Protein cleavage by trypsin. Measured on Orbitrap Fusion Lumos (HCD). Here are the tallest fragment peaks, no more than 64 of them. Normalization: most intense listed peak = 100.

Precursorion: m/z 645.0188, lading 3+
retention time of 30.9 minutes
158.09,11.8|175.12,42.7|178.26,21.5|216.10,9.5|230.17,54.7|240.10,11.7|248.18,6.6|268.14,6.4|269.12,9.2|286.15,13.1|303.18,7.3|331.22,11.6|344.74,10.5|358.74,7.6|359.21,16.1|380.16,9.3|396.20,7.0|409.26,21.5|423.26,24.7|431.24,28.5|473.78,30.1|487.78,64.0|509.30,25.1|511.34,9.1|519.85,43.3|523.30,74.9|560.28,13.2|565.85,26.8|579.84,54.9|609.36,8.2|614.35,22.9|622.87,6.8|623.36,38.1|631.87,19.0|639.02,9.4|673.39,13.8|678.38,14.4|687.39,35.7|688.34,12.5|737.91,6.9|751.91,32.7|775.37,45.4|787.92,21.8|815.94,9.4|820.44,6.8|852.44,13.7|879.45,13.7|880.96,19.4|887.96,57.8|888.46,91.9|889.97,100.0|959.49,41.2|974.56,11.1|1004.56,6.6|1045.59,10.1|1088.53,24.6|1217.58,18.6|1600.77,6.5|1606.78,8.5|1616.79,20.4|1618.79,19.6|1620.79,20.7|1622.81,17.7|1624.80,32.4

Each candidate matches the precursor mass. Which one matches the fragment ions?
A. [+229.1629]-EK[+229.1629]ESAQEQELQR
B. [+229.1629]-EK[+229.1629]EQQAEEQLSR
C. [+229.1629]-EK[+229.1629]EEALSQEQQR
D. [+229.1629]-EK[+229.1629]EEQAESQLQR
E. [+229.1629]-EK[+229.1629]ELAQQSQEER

Choice C, [+229.1629]-EK[+229.1629]EEALSQEQQR. b and y ions matched to peaks: 9 for A, 7 for B, 23 for C, 12 for D and 7 for E.

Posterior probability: 0.99
Fragment annotation: 158.09 y1-17, 175.12 y1, 216.10 SQ internal, 230.17 cleaved tag, 286.15 y2-17, 303.18 y2, 331.22 a1, 358.74 b2^2, 359.21 b1, 423.26 b3^2, 431.24 y3, 487.78 b4^2, 523.30 b5^2, 560.28 y4, 579.84 b6^2, 614.35 b7-18^2, 623.36 b7^2, 639.02 p-18^3, 678.38 b8-18^2, 687.39 b8^2, 688.34 y5, 751.91 b9^2, 775.37 y6, 787.92 y11^2, 815.94 b10^2, 888.46 y7, 959.49 y8, 974.56 b4, 1045.59 b5, 1088.53 y9, 1217.58 y10